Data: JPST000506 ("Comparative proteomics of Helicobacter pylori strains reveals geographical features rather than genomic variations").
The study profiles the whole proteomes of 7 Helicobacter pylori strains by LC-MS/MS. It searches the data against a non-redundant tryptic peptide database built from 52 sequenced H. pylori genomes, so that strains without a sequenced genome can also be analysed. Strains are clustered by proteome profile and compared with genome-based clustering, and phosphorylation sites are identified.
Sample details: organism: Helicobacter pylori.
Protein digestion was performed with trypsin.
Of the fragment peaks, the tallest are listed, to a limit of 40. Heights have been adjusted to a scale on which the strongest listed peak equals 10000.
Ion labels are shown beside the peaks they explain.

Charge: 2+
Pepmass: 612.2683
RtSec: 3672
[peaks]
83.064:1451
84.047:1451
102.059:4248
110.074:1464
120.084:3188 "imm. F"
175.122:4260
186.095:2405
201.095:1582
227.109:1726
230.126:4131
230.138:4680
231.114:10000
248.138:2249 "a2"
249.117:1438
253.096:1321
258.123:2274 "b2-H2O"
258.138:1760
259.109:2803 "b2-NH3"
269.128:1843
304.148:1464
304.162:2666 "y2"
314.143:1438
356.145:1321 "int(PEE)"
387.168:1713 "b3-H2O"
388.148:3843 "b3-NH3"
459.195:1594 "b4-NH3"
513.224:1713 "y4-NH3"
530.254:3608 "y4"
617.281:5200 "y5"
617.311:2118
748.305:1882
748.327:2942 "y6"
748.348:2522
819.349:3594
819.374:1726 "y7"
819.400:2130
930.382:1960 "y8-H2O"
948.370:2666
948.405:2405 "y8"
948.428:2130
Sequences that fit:
1) QFEAMSPEER (confident, 99%)
Modifications: none
Calculated mass: 1222.5288 Da
Error: -5.5 ppm
Explained intensity: 39%
Backbone bonds with an ion: 6 of 9